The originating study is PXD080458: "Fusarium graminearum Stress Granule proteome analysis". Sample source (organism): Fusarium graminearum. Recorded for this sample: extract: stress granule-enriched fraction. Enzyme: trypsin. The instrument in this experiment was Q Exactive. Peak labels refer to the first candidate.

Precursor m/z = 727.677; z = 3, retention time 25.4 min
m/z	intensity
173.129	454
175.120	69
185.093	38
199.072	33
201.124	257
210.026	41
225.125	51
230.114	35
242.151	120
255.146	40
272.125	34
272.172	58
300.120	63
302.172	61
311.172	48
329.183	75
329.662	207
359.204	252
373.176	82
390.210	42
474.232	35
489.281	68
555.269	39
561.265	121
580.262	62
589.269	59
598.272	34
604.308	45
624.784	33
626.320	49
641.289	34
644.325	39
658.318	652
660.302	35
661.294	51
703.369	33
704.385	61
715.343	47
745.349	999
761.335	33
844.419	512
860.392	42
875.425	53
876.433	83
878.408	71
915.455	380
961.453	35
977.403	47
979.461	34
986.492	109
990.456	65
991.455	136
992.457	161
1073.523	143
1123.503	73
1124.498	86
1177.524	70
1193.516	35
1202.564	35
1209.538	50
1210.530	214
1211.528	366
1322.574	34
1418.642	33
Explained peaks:
175.120,y1 +R
272.172,y2 +P
359.204,y3 +S
474.232,y4 +D
561.265,y5 +S
658.318,y6 +P
329.662,y6^2
745.349,y7 +S
373.176,y7^2
844.419,y8 +V
915.455,y9 +A
986.492,y10 +A
1073.523,y11 +S
1202.564,y12 +E
1418.642,y14 +DT
201.124,b2 +TV
302.172,b3 +T
878.408,b9
979.461,b10 +T
255.146,y2-NH3
641.289,y6-NH3
644.325,b7-H2O
961.453,b10-H2O
1177.524,b12-H2O
173.129,a2
185.093,int. SP
230.114,int. SAA
242.151,int. AAV
272.125,int. SPS
300.120,int. PSD
329.183,int. SAAV
What it could be:
1. TVTSTTATDTESAAVSPSDSPR | confident
PTMs: none | Molecular formula: C87H145N25O40 | Calculated mass: 2180.0081 Da | Cleavages seen: 16 of 21 | Source protein: Fatty acid desaturase domain-containing protein (FUG_LOCUS18648, A0A2H3GP66) | Location: 17-38 | Observed mass: 2180.009 Da | Residues the ladder does not order: T1-V2, S4-T8